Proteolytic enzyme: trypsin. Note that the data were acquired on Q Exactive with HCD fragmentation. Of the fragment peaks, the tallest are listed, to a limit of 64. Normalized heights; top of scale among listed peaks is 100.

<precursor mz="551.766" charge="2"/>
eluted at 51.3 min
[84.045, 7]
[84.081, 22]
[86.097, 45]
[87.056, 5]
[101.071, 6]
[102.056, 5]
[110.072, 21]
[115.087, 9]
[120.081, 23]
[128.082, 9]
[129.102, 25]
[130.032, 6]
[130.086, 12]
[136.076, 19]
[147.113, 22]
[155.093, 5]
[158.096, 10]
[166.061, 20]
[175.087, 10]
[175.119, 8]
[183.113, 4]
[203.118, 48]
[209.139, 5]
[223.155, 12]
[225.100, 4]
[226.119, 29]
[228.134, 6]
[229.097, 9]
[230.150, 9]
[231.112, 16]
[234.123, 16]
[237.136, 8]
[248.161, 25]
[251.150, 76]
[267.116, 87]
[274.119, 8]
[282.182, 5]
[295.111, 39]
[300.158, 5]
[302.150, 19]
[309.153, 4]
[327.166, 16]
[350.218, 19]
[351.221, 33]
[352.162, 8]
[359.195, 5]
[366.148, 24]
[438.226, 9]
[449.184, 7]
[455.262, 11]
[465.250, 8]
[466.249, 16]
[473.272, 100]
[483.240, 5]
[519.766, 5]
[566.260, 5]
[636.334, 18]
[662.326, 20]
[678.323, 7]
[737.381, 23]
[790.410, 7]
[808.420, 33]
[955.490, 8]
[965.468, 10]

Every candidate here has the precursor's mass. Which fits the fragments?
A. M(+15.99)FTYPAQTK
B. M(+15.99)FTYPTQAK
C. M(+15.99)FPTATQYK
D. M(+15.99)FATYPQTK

M(+15.99)FATYPQTK, listed as D. Tally of matched b and y ions: 5 for A, 4 for B, 5 for C and 10 for D.

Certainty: very strong
Fragment matches: Q-NH3 immonium (84.05), K-NH3 immonium (84.08), Q immonium (101.07), F immonium (120.08), y1-H2O (129.10), y1-NH3 (130.09), Y immonium (136.08), y1 (147.11), internal PQ (226.12), y4-H2O 2+ (228.13), y2-H2O (230.15), b2-CH4SO (231.11), y4 2+ (237.14), y2 (248.16), a2 (267.12), b2 (295.11), b3-CH4SO (302.15), internal PQT-H2O (309.15), internal PQT (327.17), y3-NH3 (359.20), b3 (366.15), b4-H2O (449.18), y4-H2O (455.26), y4 (473.27), parent-CH4SO 2+ (519.77), b5-CH4SO (566.26), y5 (636.33), y6 (737.38), y7-H2O (790.41), y7 (808.42), y8 (955.49)